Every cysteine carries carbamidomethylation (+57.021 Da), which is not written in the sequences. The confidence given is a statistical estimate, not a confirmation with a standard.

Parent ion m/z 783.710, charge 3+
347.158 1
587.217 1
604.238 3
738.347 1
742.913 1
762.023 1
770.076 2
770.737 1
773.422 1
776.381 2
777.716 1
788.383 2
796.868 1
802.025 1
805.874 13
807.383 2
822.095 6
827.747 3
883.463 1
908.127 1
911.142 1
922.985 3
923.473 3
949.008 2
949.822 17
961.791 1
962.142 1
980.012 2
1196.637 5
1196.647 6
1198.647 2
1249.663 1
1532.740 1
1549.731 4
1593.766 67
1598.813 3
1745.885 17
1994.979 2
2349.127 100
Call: DSMGNVFDSSLPLFDEIVAHR
Conf.: 90%
Modified residues: none | Chemical formula: C103H157N27O34S | Intensity explained: 48% | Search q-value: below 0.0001 | Taxon: Cuniculiplasma divulgatum | Residues whose order the peaks leave open: D1-G4, D8-L11, P12-R21
Identified fragments:
ion	m/z
y10	1196.647
y14	1598.813
y15	1745.885
y16^2+	922.985
y17^2+	980.012
b6	604.238
b6-NH3	587.217
prec-H2O^3+	777.716
prec	2349.127

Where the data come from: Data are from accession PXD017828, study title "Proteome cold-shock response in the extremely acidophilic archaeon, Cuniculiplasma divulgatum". The sample was taken from Cuniculiplasma divulgatum. Protein cleavage by trypsin.